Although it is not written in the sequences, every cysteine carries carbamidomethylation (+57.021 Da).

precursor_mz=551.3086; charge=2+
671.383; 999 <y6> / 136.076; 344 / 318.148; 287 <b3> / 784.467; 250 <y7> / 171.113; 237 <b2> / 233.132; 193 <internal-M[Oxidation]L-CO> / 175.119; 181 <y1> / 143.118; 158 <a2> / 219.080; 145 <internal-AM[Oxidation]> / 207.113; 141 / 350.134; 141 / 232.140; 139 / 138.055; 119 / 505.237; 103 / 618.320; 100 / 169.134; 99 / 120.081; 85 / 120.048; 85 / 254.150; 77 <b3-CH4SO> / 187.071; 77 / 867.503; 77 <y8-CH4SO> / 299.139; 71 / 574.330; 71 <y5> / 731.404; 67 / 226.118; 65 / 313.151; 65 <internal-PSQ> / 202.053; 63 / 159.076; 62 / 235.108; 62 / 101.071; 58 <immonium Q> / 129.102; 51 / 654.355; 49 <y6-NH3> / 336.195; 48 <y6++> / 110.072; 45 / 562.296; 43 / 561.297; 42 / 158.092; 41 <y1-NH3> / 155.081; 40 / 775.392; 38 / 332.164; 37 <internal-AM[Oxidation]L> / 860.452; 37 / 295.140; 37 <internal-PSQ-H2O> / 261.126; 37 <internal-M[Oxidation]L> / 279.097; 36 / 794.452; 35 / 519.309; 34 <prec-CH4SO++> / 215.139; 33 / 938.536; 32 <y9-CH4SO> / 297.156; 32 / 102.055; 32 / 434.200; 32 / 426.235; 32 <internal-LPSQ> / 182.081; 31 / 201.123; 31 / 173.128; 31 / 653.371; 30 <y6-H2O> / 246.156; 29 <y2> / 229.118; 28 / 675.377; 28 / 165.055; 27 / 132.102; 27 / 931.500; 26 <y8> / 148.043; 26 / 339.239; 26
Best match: VAM[Oxidation]LPSQLAR - 99%
Chemical formula: C47H84N14O14S; Error: +1.3 ppm; Matched intensity: 56%; Protein match: proton-translocating NAD(P)(+) transhydrogenase (Synpcc7942_1612, Q31MS7); Residues: 40-49; Observed mass: 1100.603 Da; Order taken from the database: V1-A2, S6-L8

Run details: The sample was sourced from Synechococcus elongatus PCC 7942 = FACHB-805. Enzyme: trypsin. What were the spectra measured on? Q Exactive.